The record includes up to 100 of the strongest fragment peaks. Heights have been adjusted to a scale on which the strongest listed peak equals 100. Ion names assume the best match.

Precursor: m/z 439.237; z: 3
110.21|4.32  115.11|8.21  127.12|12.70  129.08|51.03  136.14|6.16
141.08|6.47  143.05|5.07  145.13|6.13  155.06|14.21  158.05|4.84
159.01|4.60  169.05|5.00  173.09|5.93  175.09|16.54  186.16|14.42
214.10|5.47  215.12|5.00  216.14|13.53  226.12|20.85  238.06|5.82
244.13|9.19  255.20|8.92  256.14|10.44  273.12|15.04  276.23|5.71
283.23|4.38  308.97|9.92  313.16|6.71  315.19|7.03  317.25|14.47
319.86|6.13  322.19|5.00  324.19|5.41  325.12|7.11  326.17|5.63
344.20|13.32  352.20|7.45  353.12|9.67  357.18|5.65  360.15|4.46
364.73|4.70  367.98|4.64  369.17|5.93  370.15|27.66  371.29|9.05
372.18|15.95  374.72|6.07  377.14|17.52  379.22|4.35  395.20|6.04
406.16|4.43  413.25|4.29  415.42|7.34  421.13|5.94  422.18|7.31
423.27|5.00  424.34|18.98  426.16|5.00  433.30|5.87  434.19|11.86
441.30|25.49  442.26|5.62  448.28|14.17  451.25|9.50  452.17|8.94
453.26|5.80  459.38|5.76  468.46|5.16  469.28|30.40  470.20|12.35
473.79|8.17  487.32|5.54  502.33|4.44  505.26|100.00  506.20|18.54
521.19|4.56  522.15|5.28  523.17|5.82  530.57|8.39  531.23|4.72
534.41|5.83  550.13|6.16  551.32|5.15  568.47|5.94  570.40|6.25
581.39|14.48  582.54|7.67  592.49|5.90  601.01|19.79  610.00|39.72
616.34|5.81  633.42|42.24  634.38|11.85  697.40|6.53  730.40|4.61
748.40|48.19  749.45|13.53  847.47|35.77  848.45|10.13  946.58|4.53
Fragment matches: y_1+ at 175.09, y_3+ at 377.14, y_4+ at 448.28, y_5+ at 505.26, y_6+ at 633.42, y_6++ at 317.25, y_7+ at 748.40, y_7++ at 374.72, y_8+ at 847.47, y_8++ at 424.34, y_9+ at 946.58, y_9++ at 473.79, y_11++ at 581.39, y_12++ at 610.00, b_2+ at 155.06, b_3+ at 256.14, b_4+ at 370.15, b_5+ at 469.28, y_1-NH3+ at 158.05, y_3-NH3+ at 360.15, y_12-H2O++ at 601.01, b_4-H2O+ at 352.20, b_4-NH3+ at 353.12, b_5-H2O+ at 451.25, a_2+ at 127.12, b_4+ isotope at 371.29, y_5+ isotope at 506.20, y_6+ isotope at 634.38, y_7+ isotope at 749.45, y_8+ isotope at 848.45
Peptide call: PGTNVVDKGATTR (prob. 99%)
PTMs: none
Calculated mass: 1314.6892 Da
Intensity explained: 52%
Bonds covered: 11 of 12
Stretches of unproven order: none

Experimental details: The study covers Rhizobium sp. Leaf68 and Sphingomonas sp. Leaf257. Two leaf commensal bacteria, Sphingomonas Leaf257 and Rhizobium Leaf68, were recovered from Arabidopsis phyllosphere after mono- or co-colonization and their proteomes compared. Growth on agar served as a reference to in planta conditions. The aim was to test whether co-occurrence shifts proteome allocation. The proteins had been digested by trypsin. Tandem mass spectra were obtained on Orbitrap Fusion by means of HCD fragmentation. Low-resolution MS/MS; allow 0.5 m/z on fragment masses.